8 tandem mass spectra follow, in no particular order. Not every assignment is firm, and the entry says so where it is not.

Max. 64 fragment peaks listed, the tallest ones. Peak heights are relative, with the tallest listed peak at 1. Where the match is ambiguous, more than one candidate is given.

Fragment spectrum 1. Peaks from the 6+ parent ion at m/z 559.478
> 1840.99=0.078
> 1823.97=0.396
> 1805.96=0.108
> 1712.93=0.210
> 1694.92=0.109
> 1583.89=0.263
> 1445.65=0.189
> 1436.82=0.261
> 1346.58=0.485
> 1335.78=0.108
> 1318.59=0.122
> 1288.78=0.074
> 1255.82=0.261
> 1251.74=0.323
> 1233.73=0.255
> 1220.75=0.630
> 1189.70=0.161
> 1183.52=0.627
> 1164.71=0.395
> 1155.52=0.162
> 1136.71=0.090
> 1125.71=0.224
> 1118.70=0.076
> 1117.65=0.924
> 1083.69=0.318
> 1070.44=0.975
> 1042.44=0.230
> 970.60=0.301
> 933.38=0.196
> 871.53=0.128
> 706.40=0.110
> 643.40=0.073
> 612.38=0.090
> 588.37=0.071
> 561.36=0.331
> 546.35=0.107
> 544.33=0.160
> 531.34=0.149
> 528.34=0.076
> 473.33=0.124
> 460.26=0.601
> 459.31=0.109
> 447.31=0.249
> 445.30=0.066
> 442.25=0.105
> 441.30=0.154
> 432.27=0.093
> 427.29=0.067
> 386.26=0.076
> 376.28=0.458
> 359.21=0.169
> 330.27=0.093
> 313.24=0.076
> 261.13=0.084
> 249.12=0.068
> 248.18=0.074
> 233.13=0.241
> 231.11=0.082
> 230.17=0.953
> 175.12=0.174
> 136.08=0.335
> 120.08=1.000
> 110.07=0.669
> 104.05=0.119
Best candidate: (+229.16)-ETVFTK(+229.16)SPYQEFTDHLVK(+229.16)THTR
How sure: 0.99
Explained intensity: 58%
Source protein: Small ribosomal subunit protein uS5 (RPS2, P15880)
Position in protein: 258-279
Observed mass: 3350.824 Da
Peak annotations:
> 1840.99=0.078 (y13)
> 1823.97=0.396 (y13-NH3)
> 1805.96=0.108 (?)
> 1712.93=0.210 (y12)
> 1694.92=0.109 (y12-H2O)
> 1583.89=0.263 (y11)
> 1445.65=0.189 (?)
> 1436.82=0.261 (y10)
> 1346.58=0.485 (?)
> 1335.78=0.108 (y9)
> 1318.59=0.122 (?)
> 1288.78=0.074 (?)
> 1255.82=0.261 (?)
> 1251.74=0.323 (b7)
> 1233.73=0.255 (b7-H2O)
> 1220.75=0.630 (y8)
> 1189.70=0.161 (?)
> 1183.52=0.627 (?)
> 1164.71=0.395 (b6)
> 1155.52=0.162 (?)
> 1136.71=0.090 (a6)
> 1125.71=0.224 (?)
> 1118.70=0.076 (?)
> 1117.65=0.924 (?)
> 1083.69=0.318 (y7)
> 1070.44=0.975 (?)
> 1042.44=0.230 (?)
> 970.60=0.301 (y6)
> 933.38=0.196 (?)
> 871.53=0.128 (y5)
> 706.40=0.110 (b4)
> 643.40=0.073 (int(TK(+229.16)SP))
> 612.38=0.090 (?)
> 588.37=0.071 (?)
> 561.36=0.331 (?)
> 546.35=0.107 (int(TK(+229.16)S))
> 544.33=0.160 (?)
> 531.34=0.149 (a3)
> 528.34=0.076 (int(TK(+229.16)S-H2O))
> 473.33=0.124 (?)
> 460.26=0.601 (b2)
> 459.31=0.109 (int(TK(+229.16)))
> 447.31=0.249 (?)
> 445.30=0.066 (int(K(+229.16)S))
> 442.25=0.105 (b2-H2O)
> 441.30=0.154 (int(TK(+229.16)-H2O))
> 432.27=0.093 (a2)
> 427.29=0.067 (int(K(+229.16)S-H2O))
> 386.26=0.076 (?)
> 376.28=0.458 (?)
> 359.21=0.169 (b1)
> 330.27=0.093 (?)
> 313.24=0.076 (?)
> 261.13=0.084 (int(PY))
> 249.12=0.068 (y4-NH3 2+)
> 248.18=0.074 (?)
> 233.13=0.241 (int(PY-CO))
> 231.11=0.082 (?)
> 230.17=0.953 (tag ion)
> 175.12=0.174 (y1)
> 136.08=0.335 (Imm-Y)
> 120.08=1.000 (Imm-F)
> 110.07=0.669 (Imm-H)
> 104.05=0.119 (?)

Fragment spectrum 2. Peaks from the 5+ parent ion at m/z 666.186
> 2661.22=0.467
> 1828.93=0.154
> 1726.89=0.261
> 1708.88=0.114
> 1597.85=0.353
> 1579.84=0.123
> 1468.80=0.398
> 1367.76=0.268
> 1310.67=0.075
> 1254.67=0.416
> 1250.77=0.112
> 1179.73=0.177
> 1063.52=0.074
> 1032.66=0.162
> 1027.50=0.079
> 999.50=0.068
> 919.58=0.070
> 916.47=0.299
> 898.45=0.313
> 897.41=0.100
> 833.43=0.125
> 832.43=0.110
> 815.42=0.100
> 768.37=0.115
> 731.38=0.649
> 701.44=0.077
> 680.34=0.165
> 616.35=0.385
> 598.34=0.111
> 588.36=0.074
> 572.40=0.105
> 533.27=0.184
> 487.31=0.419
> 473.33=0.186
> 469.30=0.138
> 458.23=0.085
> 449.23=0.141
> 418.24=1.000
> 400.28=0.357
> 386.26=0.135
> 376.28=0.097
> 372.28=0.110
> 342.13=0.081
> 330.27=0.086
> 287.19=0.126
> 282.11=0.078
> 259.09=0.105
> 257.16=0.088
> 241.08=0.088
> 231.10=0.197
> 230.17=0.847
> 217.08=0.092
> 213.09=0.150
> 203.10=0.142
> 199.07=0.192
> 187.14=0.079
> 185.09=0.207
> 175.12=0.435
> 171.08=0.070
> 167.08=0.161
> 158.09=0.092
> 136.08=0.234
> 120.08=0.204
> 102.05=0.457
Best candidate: (+229.16)-K(+229.16)FNALFAQGNYSEAAK(+229.16)VAANAPK(+229.16)
How sure: 0.90
Explained intensity: 19%
Source protein: Clathrin heavy chain 1 (CLTC, Q00610)
Position in protein: 367-389
Observed mass: 3325.894 Da
Peak annotations:
> 2661.22=0.467 (?)
> 1828.93=0.154 (?)
> 1726.89=0.261 (?)
> 1708.88=0.114 (?)
> 1597.85=0.353 (?)
> 1579.84=0.123 (?)
> 1468.80=0.398 (?)
> 1367.76=0.268 (?)
> 1310.67=0.075 (?)
> 1254.67=0.416 (?)
> 1250.77=0.112 (b7)
> 1179.73=0.177 (b6)
> 1063.52=0.074 (?)
> 1032.66=0.162 (b5)
> 1027.50=0.079 (?)
> 999.50=0.068 (?)
> 919.58=0.070 (b4)
> 916.47=0.299 (?)
> 898.45=0.313 (?)
> 897.41=0.100 (?)
> 833.43=0.125 (?)
> 832.43=0.110 (?)
> 815.42=0.100 (?)
> 768.37=0.115 (?)
> 731.38=0.649 (?)
> 701.44=0.077 (?)
> 680.34=0.165 (?)
> 616.35=0.385 (?)
> 598.34=0.111 (?)
> 588.36=0.074 (?)
> 572.40=0.105 (?)
> 533.27=0.184 (?)
> 487.31=0.419 (?)
> 473.33=0.186 (y2)
> 469.30=0.138 (?)
> 458.23=0.085 (?)
> 449.23=0.141 (?)
> 418.24=1.000 (?)
> 400.28=0.357 (?)
> 386.26=0.135 (?)
> 376.28=0.097 (y1)
> 372.28=0.110 (?)
> 342.13=0.081 (?)
> 330.27=0.086 (?)
> 287.19=0.126 (?)
> 282.11=0.078 (?)
> 259.09=0.105 (?)
> 257.16=0.088 (?)
> 241.08=0.088 (?)
> 231.10=0.197 (?)
> 230.17=0.847 (tag ion)
> 217.08=0.092 (?)
> 213.09=0.150 (?)
> 203.10=0.142 (?)
> 199.07=0.192 (?)
> 187.14=0.079 (?)
> 185.09=0.207 (?)
> 175.12=0.435 (?)
> 171.08=0.070 (?)
> 167.08=0.161 (?)
> 158.09=0.092 (?)
> 136.08=0.234 (Imm-Y)
> 120.08=0.204 (Imm-F)
> 102.05=0.457 (Imm-E)

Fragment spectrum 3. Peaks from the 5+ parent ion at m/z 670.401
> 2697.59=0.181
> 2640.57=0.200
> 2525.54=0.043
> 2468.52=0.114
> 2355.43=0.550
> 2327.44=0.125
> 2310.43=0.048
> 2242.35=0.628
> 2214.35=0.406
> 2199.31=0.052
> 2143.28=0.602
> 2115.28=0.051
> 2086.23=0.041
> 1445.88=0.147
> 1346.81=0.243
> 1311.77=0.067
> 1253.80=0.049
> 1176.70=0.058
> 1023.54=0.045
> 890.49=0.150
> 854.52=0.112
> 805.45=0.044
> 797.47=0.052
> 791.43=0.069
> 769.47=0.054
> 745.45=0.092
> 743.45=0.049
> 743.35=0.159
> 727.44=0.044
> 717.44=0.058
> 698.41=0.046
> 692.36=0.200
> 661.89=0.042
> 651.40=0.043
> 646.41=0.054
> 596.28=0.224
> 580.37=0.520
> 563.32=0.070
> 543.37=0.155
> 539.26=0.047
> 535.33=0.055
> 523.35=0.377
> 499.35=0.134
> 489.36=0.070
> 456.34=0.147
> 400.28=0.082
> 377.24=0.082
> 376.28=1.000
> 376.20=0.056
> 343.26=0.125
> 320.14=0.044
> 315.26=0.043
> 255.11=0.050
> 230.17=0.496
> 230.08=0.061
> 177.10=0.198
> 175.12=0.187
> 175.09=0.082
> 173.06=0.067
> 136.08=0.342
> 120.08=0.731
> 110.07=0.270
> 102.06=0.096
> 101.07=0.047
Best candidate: (+229.16)-GIVFEDVK(+229.16)VPK(+229.16)ENVLIGDGAGFK(+229.16)
How sure: 0.99
Explained intensity: 67%
Source protein: Medium-chain specific acyl-CoA dehydrogenase, mitochondrial (ACADM, P11310)
Position in protein: 249-271
Observed mass: 3346.969 Da
Peak annotations:
> 2697.59=0.181 (b19)
> 2640.57=0.200 (b18)
> 2525.54=0.043 (b17)
> 2468.52=0.114 (b16)
> 2355.43=0.550 (b15)
> 2327.44=0.125 (a15)
> 2310.43=0.048 (?)
> 2242.35=0.628 (b14)
> 2214.35=0.406 (a14)
> 2199.31=0.052 (?)
> 2143.28=0.602 (b13)
> 2115.28=0.051 (a13)
> 2086.23=0.041 (?)
> 1445.88=0.147 (b9)
> 1346.81=0.243 (b8)
> 1311.77=0.067 (?)
> 1253.80=0.049 (?)
> 1176.70=0.058 (?)
> 1023.54=0.045 (?)
> 890.49=0.150 (b6)
> 854.52=0.112 (?)
> 805.45=0.044 (?)
> 797.47=0.052 (int(PK(+229.16)ENV))
> 791.43=0.069 (?)
> 769.47=0.054 (?)
> 745.45=0.092 (?)
> 743.45=0.049 (?)
> 743.35=0.159 (?)
> 727.44=0.044 (?)
> 717.44=0.058 (?)
> 698.41=0.046 (int(PK(+229.16)EN))
> 692.36=0.200 (?)
> 661.89=0.042 (?)
> 651.40=0.043 (y4)
> 646.41=0.054 (b4)
> 596.28=0.224 (?)
> 580.37=0.520 (y3)
> 563.32=0.070 (?)
> 543.37=0.155 (?)
> 539.26=0.047 (?)
> 535.33=0.055 (?)
> 523.35=0.377 (y2)
> 499.35=0.134 (b3)
> 489.36=0.070 (?)
> 456.34=0.147 (?)
> 400.28=0.082 (b2)
> 377.24=0.082 (?)
> 376.28=1.000 (y1)
> 376.20=0.056 (?)
> 343.26=0.125 (?)
> 320.14=0.044 (?)
> 315.26=0.043 (?)
> 255.11=0.050 (?)
> 230.17=0.496 (tag ion)
> 230.08=0.061 (int(GDG))
> 177.10=0.198 (?)
> 175.12=0.187 (?)
> 175.09=0.082 (?)
> 173.06=0.067 (int(GD))
> 136.08=0.342 (?)
> 120.08=0.731 (Imm-F)
> 110.07=0.270 (?)
> 102.06=0.096 (Imm-E)
> 101.07=0.047 (?)

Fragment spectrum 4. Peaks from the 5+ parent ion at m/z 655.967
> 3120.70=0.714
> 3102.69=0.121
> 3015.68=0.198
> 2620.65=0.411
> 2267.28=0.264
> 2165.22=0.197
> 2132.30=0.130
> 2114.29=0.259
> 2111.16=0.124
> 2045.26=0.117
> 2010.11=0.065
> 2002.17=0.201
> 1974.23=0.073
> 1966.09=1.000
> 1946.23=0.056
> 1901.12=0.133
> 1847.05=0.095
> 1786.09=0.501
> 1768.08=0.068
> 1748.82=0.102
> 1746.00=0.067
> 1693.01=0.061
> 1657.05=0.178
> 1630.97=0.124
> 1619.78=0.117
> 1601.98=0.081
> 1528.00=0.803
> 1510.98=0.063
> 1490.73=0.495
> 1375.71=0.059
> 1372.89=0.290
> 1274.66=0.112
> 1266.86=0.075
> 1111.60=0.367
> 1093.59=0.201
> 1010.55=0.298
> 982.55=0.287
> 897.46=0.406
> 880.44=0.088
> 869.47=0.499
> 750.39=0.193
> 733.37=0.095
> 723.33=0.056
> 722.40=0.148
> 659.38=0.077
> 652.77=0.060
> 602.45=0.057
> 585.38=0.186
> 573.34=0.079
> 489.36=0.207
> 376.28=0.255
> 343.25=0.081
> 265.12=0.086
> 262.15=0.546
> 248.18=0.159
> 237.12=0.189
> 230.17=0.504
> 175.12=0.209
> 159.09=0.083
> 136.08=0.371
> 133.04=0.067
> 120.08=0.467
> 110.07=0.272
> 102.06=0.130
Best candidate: none found
Observed mass: 3274.799 Da

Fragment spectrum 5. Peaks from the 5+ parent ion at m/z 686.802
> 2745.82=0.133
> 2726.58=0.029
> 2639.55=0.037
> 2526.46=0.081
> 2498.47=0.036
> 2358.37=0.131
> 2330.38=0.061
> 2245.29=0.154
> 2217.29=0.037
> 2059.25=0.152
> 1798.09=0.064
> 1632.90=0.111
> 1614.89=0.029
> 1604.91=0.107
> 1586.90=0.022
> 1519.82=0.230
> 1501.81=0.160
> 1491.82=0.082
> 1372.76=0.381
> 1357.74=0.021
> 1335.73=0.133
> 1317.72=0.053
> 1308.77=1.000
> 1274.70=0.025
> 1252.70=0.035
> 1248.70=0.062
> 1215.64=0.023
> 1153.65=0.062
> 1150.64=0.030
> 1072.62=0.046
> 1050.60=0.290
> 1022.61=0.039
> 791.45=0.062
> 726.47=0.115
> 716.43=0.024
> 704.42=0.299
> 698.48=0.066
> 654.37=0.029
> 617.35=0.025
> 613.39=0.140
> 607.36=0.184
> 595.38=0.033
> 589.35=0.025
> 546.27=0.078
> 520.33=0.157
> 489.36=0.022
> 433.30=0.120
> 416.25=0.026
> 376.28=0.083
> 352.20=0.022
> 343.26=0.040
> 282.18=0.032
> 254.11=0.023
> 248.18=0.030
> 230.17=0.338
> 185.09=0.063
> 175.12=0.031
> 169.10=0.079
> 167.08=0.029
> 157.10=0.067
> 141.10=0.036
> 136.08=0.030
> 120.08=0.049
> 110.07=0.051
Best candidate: (+229.16)-SGGDFK(+229.16)PTSPSLPASK(+229.16)IPALSPSSGK(+229.16)
How sure: 0.99
Explained intensity: 63%
Source protein: Sickle tail protein homolog (KIAA1217, Q5T5P2)
Position in protein: 1786-1811
Observed mass: 3428.974 Da
Peak annotations:
> 2745.82=0.133 (?)
> 2726.58=0.029 (b21)
> 2639.55=0.037 (b20)
> 2526.46=0.081 (b19)
> 2498.47=0.036 (a19)
> 2358.37=0.131 (b17)
> 2330.38=0.061 (a17)
> 2245.29=0.154 (b16)
> 2217.29=0.037 (a16)
> 2059.25=0.152 (?)
> 1798.09=0.064 (y14)
> 1632.90=0.111 (b12)
> 1614.89=0.029 (b12-H2O)
> 1604.91=0.107 (a12)
> 1586.90=0.022 (?)
> 1519.82=0.230 (b11)
> 1501.81=0.160 (b11-H2O)
> 1491.82=0.082 (a11)
> 1372.76=0.381 (?)
> 1357.74=0.021 (?)
> 1335.73=0.133 (b9)
> 1317.72=0.053 (b9-H2O)
> 1308.77=1.000 (?)
> 1274.70=0.025 (?)
> 1252.70=0.035 (?)
> 1248.70=0.062 (b8)
> 1215.64=0.023 (?)
> 1153.65=0.062 (?)
> 1150.64=0.030 (?)
> 1072.62=0.046 (y9)
> 1050.60=0.290 (b6)
> 1022.61=0.039 (a6)
> 791.45=0.062 (y6)
> 726.47=0.115 (int(PASK(+229.16)I))
> 716.43=0.024 (?)
> 704.42=0.299 (y5)
> 698.48=0.066 (?)
> 654.37=0.029 (?)
> 617.35=0.025 (?)
> 613.39=0.140 (int(PASK(+229.16)))
> 607.36=0.184 (y4)
> 595.38=0.033 (?)
> 589.35=0.025 (y4-H2O)
> 546.27=0.078 (b4)
> 520.33=0.157 (y3)
> 489.36=0.022 (?)
> 433.30=0.120 (y2)
> 416.25=0.026 (?)
> 376.28=0.083 (y1)
> 352.20=0.022 (?)
> 343.26=0.040 (?)
> 282.18=0.032 (int(LPA))
> 254.11=0.023 (?)
> 248.18=0.030 (?)
> 230.17=0.338 (tag ion)
> 185.09=0.063 (int(SP))
> 175.12=0.031 (?)
> 169.10=0.079 (int(PA))
> 167.08=0.029 (int(SP-H2O))
> 157.10=0.067 (int(SP-CO))
> 141.10=0.036 (int(PA-CO))
> 136.08=0.030 (?)
> 120.08=0.049 (Imm-F)
> 110.07=0.051 (?)

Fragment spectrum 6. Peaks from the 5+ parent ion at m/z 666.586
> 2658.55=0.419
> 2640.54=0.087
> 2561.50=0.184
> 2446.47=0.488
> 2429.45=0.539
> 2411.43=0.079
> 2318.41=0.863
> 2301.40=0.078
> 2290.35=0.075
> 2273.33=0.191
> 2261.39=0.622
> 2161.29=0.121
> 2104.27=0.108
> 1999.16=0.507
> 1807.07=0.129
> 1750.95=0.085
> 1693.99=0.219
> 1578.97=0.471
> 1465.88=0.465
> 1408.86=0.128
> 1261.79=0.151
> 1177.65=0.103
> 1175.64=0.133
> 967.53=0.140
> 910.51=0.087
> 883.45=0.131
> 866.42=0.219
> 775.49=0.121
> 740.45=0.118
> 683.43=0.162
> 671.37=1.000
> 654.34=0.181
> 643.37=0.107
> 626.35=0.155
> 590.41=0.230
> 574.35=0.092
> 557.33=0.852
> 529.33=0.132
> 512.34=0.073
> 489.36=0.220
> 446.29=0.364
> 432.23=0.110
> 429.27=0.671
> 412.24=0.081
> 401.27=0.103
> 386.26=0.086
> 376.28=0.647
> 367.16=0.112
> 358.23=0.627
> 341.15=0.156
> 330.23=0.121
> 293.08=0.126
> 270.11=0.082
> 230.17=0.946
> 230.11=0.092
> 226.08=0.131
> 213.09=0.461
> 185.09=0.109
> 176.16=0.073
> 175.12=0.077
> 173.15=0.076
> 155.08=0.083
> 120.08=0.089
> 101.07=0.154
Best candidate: (+229.16)-QAQNPDQGPK(+229.16)LDLGFK(+229.16)EGQTIK(+229.16)
How sure: 0.99
Explained intensity: 80%
Source protein: Adaptin ear-binding coat-associated protein 2 (NECAP2, Q9NVZ3)
Position in protein: 138-159
Observed mass: 3327.894 Da
Peak annotations:
> 2658.55=0.419 (y18)
> 2640.54=0.087 (y18-H2O)
> 2561.50=0.184 (y17)
> 2446.47=0.488 (y16)
> 2429.45=0.539 (y16-NH3)
> 2411.43=0.079 (?)
> 2318.41=0.863 (y15)
> 2301.40=0.078 (y15-NH3)
> 2290.35=0.075 (?)
> 2273.33=0.191 (?)
> 2261.39=0.622 (y14)
> 2161.29=0.121 (?)
> 2104.27=0.108 (?)
> 1999.16=0.507 (?)
> 1807.07=0.129 (y12)
> 1750.95=0.085 (b12)
> 1693.99=0.219 (y11)
> 1578.97=0.471 (y10)
> 1465.88=0.465 (y9)
> 1408.86=0.128 (y8)
> 1261.79=0.151 (y7)
> 1177.65=0.103 (?)
> 1175.64=0.133 (?)
> 967.53=0.140 (?)
> 910.51=0.087 (?)
> 883.45=0.131 (b6)
> 866.42=0.219 (b6-NH3)
> 775.49=0.121 (y5)
> 740.45=0.118 (?)
> 683.43=0.162 (int(PK(+229.16)LD))
> 671.37=1.000 (b4)
> 654.34=0.181 (b4-NH3)
> 643.37=0.107 (a4)
> 626.35=0.155 (?)
> 590.41=0.230 (y3)
> 574.35=0.092 (?)
> 557.33=0.852 (b3)
> 529.33=0.132 (a3)
> 512.34=0.073 (int(GPK(+229.16)))
> 489.36=0.220 (y2)
> 446.29=0.364 (?)
> 432.23=0.110 (?)
> 429.27=0.671 (b2)
> 412.24=0.081 (b2-NH3)
> 401.27=0.103 (a2)
> 386.26=0.086 (?)
> 376.28=0.647 (y1)
> 367.16=0.112 (?)
> 358.23=0.627 (b1)
> 341.15=0.156 (int(PDQ))
> 330.23=0.121 (a1)
> 293.08=0.126 (?)
> 270.11=0.082 (?)
> 230.17=0.946 (tag ion)
> 230.11=0.092 (int(QT))
> 226.08=0.131 (?)
> 213.09=0.461 (int(PD))
> 185.09=0.109 (int(PD-CO))
> 176.16=0.073 (?)
> 175.12=0.077 (?)
> 173.15=0.076 (?)
> 155.08=0.083 (int(GP))
> 120.08=0.089 (Imm-F)
> 101.07=0.154 (Imm-Q)

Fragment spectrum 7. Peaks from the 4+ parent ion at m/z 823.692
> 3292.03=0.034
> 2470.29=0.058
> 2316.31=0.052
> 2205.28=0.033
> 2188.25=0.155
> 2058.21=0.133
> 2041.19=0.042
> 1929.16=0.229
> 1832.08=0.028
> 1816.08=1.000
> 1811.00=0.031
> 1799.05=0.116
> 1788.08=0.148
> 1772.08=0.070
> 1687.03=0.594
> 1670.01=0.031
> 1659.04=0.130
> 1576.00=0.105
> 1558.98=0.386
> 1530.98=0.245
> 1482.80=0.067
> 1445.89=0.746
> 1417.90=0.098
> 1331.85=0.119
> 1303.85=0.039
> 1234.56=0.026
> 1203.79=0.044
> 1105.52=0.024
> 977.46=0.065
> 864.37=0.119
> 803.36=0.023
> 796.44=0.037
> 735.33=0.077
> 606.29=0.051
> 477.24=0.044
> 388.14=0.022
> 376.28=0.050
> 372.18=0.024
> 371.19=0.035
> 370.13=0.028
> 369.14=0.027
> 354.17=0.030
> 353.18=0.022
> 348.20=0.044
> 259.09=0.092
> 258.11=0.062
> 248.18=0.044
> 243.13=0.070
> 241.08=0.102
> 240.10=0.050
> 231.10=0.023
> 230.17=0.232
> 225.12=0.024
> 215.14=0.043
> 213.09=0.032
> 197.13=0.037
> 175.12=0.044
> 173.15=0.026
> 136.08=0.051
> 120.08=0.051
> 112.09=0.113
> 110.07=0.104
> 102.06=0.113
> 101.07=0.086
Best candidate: unidentified
Observed mass: 3290.739 Da

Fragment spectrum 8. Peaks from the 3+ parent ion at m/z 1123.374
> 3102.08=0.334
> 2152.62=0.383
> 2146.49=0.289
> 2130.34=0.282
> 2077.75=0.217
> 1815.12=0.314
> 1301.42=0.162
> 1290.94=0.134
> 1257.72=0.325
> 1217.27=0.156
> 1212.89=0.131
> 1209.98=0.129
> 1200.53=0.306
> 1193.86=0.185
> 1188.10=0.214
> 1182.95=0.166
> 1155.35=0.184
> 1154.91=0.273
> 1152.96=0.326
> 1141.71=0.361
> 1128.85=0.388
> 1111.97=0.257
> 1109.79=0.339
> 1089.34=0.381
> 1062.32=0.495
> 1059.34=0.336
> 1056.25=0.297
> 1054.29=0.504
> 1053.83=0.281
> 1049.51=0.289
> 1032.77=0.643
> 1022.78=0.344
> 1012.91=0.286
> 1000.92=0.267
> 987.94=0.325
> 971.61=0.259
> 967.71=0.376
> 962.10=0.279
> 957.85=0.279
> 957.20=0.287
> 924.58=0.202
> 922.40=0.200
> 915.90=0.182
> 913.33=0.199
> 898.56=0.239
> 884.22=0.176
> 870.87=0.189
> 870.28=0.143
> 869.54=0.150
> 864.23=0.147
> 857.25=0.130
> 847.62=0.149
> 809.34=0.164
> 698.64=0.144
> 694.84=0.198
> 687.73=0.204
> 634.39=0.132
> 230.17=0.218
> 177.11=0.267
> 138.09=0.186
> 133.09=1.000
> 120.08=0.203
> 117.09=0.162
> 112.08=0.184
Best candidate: (+229.16)-QIK(+229.16)PLLSASSRLGRALAELFGLLVK(+229.16)
How sure: 0.60
Other candidates: (+229.16)-PELK(+229.16)K(+229.16)ISK(+229.16)PDLK(+229.16)PFTPEVR - 0.10
The evidence is split between these peptides.
Observed mass: 3367.100 Da
Peak annotations under the best match:
> 3102.08=0.334 (?)
> 2152.62=0.383 (?)
> 2146.49=0.289 (?)
> 2130.34=0.282 (y18)
> 2077.75=0.217 (?)
> 1815.12=0.314 (?)
> 1301.42=0.162 (?)
> 1290.94=0.134 (?)
> 1257.72=0.325 (?)
> 1217.27=0.156 (?)
> 1212.89=0.131 (?)
> 1209.98=0.129 (?)
> 1200.53=0.306 (?)
> 1193.86=0.185 (?)
> 1188.10=0.214 (?)
> 1182.95=0.166 (?)
> 1155.35=0.184 (?)
> 1154.91=0.273 (?)
> 1152.96=0.326 (?)
> 1141.71=0.361 (?)
> 1128.85=0.388 (?)
> 1111.97=0.257 (?)
> 1109.79=0.339 (?)
> 1089.34=0.381 (?)
> 1062.32=0.495 (?)
> 1059.34=0.336 (?)
> 1056.25=0.297 (?)
> 1054.29=0.504 (?)
> 1053.83=0.281 (?)
> 1049.51=0.289 (?)
> 1032.77=0.643 (?)
> 1022.78=0.344 (?)
> 1012.91=0.286 (?)
> 1000.92=0.267 (?)
> 987.94=0.325 (?)
> 971.61=0.259 (?)
> 967.71=0.376 (?)
> 962.10=0.279 (?)
> 957.85=0.279 (?)
> 957.20=0.287 (?)
> 924.58=0.202 (?)
> 922.40=0.200 (?)
> 915.90=0.182 (?)
> 913.33=0.199 (?)
> 898.56=0.239 (?)
> 884.22=0.176 (?)
> 870.87=0.189 (?)
> 870.28=0.143 (?)
> 869.54=0.150 (?)
> 864.23=0.147 (?)
> 857.25=0.130 (?)
> 847.62=0.149 (?)
> 809.34=0.164 (?)
> 698.64=0.144 (?)
> 694.84=0.198 (?)
> 687.73=0.204 (?)
> 634.39=0.132 (?)
> 230.17=0.218 (tag ion)
> 177.11=0.267 (?)
> 138.09=0.186 (?)
> 133.09=1.000 (?)
> 120.08=0.203 (Imm-F)
> 117.09=0.162 (?)
> 112.08=0.184 (?)

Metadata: The specimen is from Homo sapiens. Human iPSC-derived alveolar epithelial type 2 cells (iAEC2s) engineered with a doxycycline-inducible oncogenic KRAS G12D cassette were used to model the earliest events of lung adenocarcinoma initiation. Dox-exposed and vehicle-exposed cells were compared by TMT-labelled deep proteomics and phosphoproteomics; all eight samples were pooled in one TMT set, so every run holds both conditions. Proteolysis: trypsin. Acquisition instrument: Q Exactive HF-X. Multiply charged fragments may be listed at their singly charged m/z, since the data were charge-deconvoluted.